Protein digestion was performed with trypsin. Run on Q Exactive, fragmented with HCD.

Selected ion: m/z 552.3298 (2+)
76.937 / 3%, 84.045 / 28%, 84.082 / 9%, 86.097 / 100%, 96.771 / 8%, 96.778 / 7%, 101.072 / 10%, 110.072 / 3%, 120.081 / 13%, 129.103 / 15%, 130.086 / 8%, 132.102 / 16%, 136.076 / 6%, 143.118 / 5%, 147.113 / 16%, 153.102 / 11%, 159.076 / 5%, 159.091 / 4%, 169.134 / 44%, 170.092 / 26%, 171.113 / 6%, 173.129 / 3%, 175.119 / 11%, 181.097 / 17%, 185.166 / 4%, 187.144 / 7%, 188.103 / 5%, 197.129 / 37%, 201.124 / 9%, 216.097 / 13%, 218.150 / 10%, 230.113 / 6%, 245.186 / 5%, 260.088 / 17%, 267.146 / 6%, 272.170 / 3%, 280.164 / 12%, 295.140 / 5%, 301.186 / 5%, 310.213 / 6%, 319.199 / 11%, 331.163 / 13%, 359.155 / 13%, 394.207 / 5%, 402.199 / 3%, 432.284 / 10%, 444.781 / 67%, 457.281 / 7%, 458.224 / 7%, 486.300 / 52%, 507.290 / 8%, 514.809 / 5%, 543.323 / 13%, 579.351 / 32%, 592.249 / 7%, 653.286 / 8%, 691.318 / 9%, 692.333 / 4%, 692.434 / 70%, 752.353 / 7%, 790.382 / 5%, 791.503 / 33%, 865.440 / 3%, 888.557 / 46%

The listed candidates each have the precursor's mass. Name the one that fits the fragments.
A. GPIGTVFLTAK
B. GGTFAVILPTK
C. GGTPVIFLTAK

Answer: C (GGTPVIFLTAK).

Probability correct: 99%
Fragment matches:
  84.082 immonium K-NH3
  86.097 immonium L/I
  120.081 immonium F
  129.103 y1-H2O
  130.086 y1-NH3
  147.113 y1
  159.076 internal GT
  169.134 internal PV-CO
  188.103 a3
  197.129 internal PV
  201.124 y2-NH3
  216.097 b3
  218.150 y2
  295.140 b4-H2O
  301.186 y3-H2O
  310.213 internal PVI
  319.199 y3
  394.207 b5-H2O
  432.284 y4
  444.781 y8 2+
  457.281 internal PVIF
  486.300 y9-H2O 2+
  507.290 b6-H2O
  514.809 y10-H2O 2+
  543.323 precursor-H2O 2+
  579.351 y5
  692.434 y6
  791.503 y7
  888.557 y8